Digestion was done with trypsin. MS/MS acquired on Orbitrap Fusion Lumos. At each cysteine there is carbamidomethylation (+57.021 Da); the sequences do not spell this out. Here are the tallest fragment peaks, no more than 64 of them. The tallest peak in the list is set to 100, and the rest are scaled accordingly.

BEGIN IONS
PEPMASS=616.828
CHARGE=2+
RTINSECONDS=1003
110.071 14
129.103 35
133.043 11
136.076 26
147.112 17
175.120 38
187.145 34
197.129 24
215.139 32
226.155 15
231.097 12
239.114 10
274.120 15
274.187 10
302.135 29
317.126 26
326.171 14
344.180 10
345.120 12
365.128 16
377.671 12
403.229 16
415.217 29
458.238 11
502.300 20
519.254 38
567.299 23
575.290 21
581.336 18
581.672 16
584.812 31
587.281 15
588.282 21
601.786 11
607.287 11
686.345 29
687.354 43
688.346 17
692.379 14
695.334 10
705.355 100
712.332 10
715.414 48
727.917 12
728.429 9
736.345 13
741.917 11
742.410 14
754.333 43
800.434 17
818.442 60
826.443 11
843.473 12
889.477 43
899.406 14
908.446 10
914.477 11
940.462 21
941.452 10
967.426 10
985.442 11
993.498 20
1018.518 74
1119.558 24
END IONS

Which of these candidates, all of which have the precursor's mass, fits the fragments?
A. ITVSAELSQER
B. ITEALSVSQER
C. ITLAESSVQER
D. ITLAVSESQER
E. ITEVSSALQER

The answer is ITEALSVSQER, option B.

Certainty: firm
Peak identities:
705.355  y6
1018.518  y9
818.442  y7
889.477  y8
519.254  y4
175.120  y1
187.145  a2
215.139  b2
415.217  b4
302.135  int. TEA
1119.558  y10
197.129  b2-H2O
800.434  y7-H2O
326.171  b3-H2O
231.097  int. TE
344.180  b3